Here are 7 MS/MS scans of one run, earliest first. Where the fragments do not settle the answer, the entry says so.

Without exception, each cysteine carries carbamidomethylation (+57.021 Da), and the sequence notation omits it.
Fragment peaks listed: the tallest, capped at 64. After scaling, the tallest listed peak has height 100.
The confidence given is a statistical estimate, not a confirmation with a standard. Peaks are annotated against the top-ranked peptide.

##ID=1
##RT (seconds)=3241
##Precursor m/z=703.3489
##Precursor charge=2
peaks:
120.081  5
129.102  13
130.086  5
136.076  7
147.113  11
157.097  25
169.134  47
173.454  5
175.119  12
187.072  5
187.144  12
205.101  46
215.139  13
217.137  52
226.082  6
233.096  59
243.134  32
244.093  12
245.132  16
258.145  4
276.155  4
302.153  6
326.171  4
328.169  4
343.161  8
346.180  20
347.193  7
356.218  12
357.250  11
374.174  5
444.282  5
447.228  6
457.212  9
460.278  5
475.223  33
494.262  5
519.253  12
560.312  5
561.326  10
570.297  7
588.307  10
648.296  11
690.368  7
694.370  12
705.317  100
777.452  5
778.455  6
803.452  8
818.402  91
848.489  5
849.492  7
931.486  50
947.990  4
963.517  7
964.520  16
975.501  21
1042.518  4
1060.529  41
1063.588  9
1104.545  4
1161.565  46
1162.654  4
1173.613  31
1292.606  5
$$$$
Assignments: y1-H2O (129.102); y1-NH3 (130.086); y1 (147.113); a2 (217.137); b2 (245.132); y2-H2O (258.145); y2 (276.155); b3 (302.153); y3 (347.193); y4 (460.278); y5 (561.326); y6 (690.368); y7 (803.452); y9 (975.501); y10 (1104.545); y11 (1161.565); y12 (1292.606)
Sequence: LMGEGDLETLAEK (near certain)
Formula: C59H100N14O23S
Precursor error: +1.8 ppm
Explained intensity: 21%
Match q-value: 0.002
Residues the ladder does not order: G5-D6
Apparently also in the isolation window: TMLEIIGENTER, charge 2, m/z 703.35; its peaks: y1 (175.119); b2 (233.096); b3 (346.180); b4 (475.223); y4 (519.253); b5 (588.307); y5 (648.296); y6 (705.317); y7 (818.402); y8 (931.486); y9 (1060.529); y10 (1173.613)

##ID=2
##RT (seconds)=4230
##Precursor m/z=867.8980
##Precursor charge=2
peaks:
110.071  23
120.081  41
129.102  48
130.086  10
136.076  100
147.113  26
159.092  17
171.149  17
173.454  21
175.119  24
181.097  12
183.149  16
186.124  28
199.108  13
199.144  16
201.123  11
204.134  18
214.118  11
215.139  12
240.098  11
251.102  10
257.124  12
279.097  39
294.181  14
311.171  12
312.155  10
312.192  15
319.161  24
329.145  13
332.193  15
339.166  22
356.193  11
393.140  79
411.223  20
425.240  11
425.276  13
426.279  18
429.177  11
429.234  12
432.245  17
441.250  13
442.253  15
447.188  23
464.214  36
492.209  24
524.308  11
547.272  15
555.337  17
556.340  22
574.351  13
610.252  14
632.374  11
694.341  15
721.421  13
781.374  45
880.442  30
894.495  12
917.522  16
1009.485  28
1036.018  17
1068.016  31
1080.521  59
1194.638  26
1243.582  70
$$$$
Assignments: imm F (120.081); y1-H2O (129.102); y1-NH3 (130.086); imm Y (136.076); y1 (147.113); y2-H2O (186.124); y2 (204.134); internal NV (214.118); a2 (251.102); b2 (279.097); y3 (319.161); internal DNV (329.145); b3 (393.140); y4 (432.245); a4 (464.214); b4 (492.209); y5 (547.272); y6 (694.341); y7 (781.374); y8 (880.442); y9 (1009.485); y10 (1080.521); y11 (1243.582)
Sequence: YDNVYAEVSFDIDGK (near certain)
Formula: C78H111N17O28
Precursor error: +1.7 ppm
Explained intensity: 55%
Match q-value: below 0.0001
Residues the ladder does not order: Y1-D2

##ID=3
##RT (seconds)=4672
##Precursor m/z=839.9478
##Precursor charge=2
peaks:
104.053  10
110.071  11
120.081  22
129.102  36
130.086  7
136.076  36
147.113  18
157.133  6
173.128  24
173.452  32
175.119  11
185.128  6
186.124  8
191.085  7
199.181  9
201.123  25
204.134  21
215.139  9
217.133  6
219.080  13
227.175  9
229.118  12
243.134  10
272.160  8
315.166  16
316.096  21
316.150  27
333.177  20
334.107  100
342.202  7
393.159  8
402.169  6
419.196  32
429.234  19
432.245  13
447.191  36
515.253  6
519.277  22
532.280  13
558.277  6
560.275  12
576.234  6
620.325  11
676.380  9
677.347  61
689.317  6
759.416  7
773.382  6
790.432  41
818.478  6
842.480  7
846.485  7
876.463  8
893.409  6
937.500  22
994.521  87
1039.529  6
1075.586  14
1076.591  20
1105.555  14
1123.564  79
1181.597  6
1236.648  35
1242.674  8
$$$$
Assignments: imm M (104.053); imm F (120.081); y1-H2O (129.102); y1-NH3 (130.086); imm Y (136.076); y1 (147.113); y2-NH3 (201.123); b3 (393.159)
Sequence: MFNVLPDIIYASPAK (toss-up)

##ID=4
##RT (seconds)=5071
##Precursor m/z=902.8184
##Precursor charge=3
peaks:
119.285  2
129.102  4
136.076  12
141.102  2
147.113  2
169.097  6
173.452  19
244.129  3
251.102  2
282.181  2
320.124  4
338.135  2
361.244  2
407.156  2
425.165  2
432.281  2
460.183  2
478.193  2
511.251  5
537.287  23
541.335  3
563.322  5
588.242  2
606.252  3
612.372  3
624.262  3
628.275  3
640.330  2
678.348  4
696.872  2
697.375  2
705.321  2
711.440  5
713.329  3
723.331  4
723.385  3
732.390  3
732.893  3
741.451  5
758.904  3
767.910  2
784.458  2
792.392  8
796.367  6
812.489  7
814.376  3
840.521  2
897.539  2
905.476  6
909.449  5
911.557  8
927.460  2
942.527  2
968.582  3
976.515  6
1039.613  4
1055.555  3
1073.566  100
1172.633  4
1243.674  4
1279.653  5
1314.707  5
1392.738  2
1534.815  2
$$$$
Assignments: y1-H2O (129.102); imm Y (136.076); internal PA-CO (141.102); y1 (147.113); internal PA (169.097); internal DK (244.129); internal SY (251.102); internal PAI (282.181); b3-H2O (320.124); b3 (338.135); y3 (361.244); b4-H2O (407.156); b4 (425.165); y4 (432.281); b5-H2O (478.193); internal PAIND (511.251); y10²⁺ (537.287); y5 (563.322); b7-H2O (606.252); b7 (624.262); b13²⁺ (640.330); y6 (678.348); b14²⁺ (696.872); b14²⁺ iso1 (697.375); b8-H2O (705.321); b8 (723.331); b15-H2O²⁺ (723.385); b15²⁺ (732.390); b15²⁺ iso1 (732.893); b16-H2O²⁺ (758.904); b16²⁺ (767.910); y7 (792.392); y8 (905.476); y9 (976.515); y10-H2O (1055.555); y10 (1073.566); y11 (1172.633); y12 (1243.674); b13 (1279.653); y13 (1314.707); b14 (1392.738); b16 (1534.815)
Sequence: SSYSAGAVTVDKLLAAVPAINDMATIK (near certain)
Formula: C119H200N30O39S
Precursor error: +0.9 ppm
Explained intensity: 74%
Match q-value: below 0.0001
Residues the ladder does not order: S1-Y3, A5-A7, T9-L13, T25-I26

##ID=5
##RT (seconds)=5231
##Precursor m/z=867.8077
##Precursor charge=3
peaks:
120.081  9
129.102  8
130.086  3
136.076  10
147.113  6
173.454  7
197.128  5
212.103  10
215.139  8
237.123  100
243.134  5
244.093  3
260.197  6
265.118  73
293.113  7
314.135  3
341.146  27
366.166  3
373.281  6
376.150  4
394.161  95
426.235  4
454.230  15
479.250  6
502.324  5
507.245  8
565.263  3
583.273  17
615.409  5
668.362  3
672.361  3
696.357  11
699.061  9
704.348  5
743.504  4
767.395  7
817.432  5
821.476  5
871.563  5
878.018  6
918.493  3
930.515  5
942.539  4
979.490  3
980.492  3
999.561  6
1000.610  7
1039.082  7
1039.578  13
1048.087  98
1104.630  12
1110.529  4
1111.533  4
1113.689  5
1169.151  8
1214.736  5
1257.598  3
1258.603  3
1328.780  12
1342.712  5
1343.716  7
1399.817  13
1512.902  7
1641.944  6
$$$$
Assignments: y1-H2O (129.102); y1-NH3 (130.086); imm Y (136.076); y1 (147.113); internal TL-H2O (197.128); internal PN (212.103); internal TL (215.139); a2 (237.123); internal EI (243.134); internal NE (244.093); y2 (260.197); b2 (265.118); internal YE (293.113); internal PNE (341.146); a3 (366.166); y3 (373.281); b3-H2O (376.150); b3 (394.161); internal EIPN (454.230); a4 (479.250); y4 (502.324); b4 (507.245); internal PNEIE (583.273); y5 (615.409); internal PNEIEL (696.357); y6 (743.504); y14²⁺ (821.476); y7 (871.563); y15²⁺ (878.018); y16²⁺ (942.539); y17²⁺ (999.561); y8 (1000.610); y18-H2O²⁺ (1039.082); y18-NH3²⁺ (1039.578); y18²⁺ (1048.087); y19²⁺ (1104.630); y9 (1113.689); y20²⁺ (1169.151); y10 (1214.736); y11 (1328.780); y12 (1399.817); y13 (1512.902); y14 (1641.944)
Sequence: TYEIPNEIELANTLEQKLELLK (near certain)
Formula: C117H193N27O39
Precursor error: +2.4 ppm
Explained intensity: 87%
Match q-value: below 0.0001
Residues the ladder does not order: T1-Y2

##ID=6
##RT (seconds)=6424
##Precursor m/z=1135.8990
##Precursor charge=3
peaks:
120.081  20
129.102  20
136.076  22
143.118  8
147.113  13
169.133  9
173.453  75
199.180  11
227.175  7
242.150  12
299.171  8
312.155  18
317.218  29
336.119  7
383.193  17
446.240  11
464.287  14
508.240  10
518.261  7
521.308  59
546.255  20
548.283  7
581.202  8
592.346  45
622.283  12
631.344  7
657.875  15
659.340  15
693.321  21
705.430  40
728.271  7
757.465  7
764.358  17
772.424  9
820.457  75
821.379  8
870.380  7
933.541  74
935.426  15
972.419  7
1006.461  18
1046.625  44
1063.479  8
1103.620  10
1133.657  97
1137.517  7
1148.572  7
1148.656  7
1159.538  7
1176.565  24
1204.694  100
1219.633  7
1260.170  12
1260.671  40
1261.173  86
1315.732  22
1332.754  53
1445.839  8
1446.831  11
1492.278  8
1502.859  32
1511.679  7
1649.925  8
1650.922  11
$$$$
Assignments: imm F (120.081); y1-H2O (129.102); imm Y (136.076); y1 (147.113); internal LI-CO (199.180); internal LI (227.175); internal LQ (242.150); internal GLQ (299.171); y3 (317.218); internal GYD (336.119); internal FGLQ (446.240); y4 (464.287); b4 (508.240); y5 (521.308); y6 (592.346); b5 (622.283); y13-H2O²⁺ (657.875); b6 (693.321); y7 (705.430); b7 (764.358); y8 (820.457); b8 (821.379); y9 (933.541); b9 (935.426); b20-NH3²⁺ (972.419); b10 (1006.461); y10 (1046.625); b11 (1063.479); y11 (1133.657); a12 (1148.572); b12-NH3 (1159.538); b12 (1176.565); y12 (1204.694); y13-NH3 (1315.732); y13 (1332.754); y14 (1445.839); y14 iso1 (1446.831); y15 (1502.859); b15 (1511.679); y16 (1649.925); y16 iso1 (1650.922)
Sequence: TDKYNAAGNAGIGYDGGMFGLQASLIDLAGFGLK (near certain)
Formula: C152H233N39O48S
Precursor error: +1.2 ppm
Explained intensity: 72%
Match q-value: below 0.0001
Residues the ladder does not order: T1-Y4, G13-D15, G16-M18, G32-L33

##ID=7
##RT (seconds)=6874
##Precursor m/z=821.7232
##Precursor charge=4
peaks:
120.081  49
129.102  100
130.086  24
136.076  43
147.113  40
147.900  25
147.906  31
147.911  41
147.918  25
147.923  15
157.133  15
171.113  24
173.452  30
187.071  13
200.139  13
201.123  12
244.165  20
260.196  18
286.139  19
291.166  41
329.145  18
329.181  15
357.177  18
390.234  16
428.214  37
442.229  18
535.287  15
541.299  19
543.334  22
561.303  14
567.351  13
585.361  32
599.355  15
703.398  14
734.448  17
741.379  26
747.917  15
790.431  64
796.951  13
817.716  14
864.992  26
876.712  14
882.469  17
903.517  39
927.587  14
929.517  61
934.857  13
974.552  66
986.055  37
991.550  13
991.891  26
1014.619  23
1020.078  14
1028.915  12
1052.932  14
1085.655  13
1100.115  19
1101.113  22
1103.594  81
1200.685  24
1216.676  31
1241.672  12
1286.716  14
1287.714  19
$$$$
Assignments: imm F (120.081); y1-H2O (129.102); y1-NH3 (130.086); y1 (147.113); b2 (200.139); y2 (260.196); y10²⁺ (543.334); y5-H2O (567.351); y5 (585.361); b16²⁺ (864.992); y8 (927.587); b17²⁺ (929.517); b18²⁺ (986.055); y9 (1014.619); y28³⁺ (1028.915); y10 (1085.655); b20²⁺ (1100.115); y11 (1200.685)
Sequence: KALGLFANLRPTAIFDELLDASTLKPEVLK (very likely)
Formula: C152H251N37O43
Precursor error: +1.4 ppm
Explained intensity: 33%
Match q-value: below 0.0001
Residues the ladder does not order: K1-A2, L3-D16, T23-K25, P26-V28
Apparently also in the isolation window: AVDAALEAISEALVSGK, charge 2, m/z 822.45; its peaks: b2 (171.113); b3 (286.139); y3 (291.166); b4 (357.177); y4 (390.234); b5 (428.214); b6 (541.299); y7 (703.398); b8 (741.379); y8 (790.431); y9 (903.517); y10 (974.552); y11 (1103.594); y12 (1216.676); y13 (1287.714)

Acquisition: Organisms in this study: Sulfurospirillum multivorans and Sulfurospirillum cavolei NBRC 109482. Conditions of this sample: material: cells; extract: crude extract, short SDS gel cleanup. Proteolysis: trypsin. Setup: Orbitrap Fusion, HCD.